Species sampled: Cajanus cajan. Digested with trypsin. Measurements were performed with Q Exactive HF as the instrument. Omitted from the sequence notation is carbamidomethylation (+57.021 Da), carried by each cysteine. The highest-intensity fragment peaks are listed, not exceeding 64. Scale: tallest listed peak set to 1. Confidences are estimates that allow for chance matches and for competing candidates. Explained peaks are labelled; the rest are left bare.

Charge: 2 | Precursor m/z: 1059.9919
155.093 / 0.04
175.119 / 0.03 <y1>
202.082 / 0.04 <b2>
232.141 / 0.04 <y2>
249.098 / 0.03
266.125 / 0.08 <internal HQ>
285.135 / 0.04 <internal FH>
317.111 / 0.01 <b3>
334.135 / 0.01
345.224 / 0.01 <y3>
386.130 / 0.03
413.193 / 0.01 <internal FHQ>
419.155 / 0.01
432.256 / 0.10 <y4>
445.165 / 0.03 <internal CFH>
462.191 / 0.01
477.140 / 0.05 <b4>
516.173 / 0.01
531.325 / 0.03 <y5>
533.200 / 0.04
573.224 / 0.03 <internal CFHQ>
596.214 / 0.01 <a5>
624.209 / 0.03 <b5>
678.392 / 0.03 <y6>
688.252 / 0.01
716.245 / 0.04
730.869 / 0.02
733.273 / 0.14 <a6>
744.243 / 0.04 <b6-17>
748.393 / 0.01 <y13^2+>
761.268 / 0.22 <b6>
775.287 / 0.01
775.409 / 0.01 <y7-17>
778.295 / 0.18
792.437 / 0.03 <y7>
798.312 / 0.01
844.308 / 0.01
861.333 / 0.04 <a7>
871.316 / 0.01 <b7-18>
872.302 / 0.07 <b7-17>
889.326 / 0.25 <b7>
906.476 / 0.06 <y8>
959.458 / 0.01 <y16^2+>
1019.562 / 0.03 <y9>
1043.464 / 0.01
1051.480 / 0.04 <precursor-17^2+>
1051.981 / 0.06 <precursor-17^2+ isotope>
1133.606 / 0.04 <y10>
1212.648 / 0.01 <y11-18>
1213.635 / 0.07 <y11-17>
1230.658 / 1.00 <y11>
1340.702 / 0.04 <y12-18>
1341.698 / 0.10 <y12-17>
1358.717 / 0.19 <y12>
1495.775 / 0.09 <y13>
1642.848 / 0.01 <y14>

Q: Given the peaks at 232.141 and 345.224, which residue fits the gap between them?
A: The spacing comes out at 113.083. That corresponds to leucine or isoleucine (L/I), residue mass 113.084.

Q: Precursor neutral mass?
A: 2117.969 Da, calculated as (m/z − 1.00728) × 2.

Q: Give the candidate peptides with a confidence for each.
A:
* NSDCFHQPNLNNFVSLGR [very strong, 99%]

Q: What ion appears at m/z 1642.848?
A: It is y14 at m/z 1642.848: the last 14 residues (FHQPNLNNFVSLGR), charge 1+.

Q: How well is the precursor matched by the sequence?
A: Error -0.4 ppm vs. calculated m/z 1059.9923.

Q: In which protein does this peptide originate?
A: Fumarylacetoacetase (KK1_017234, A0A151T6L1), residues 63 to 80.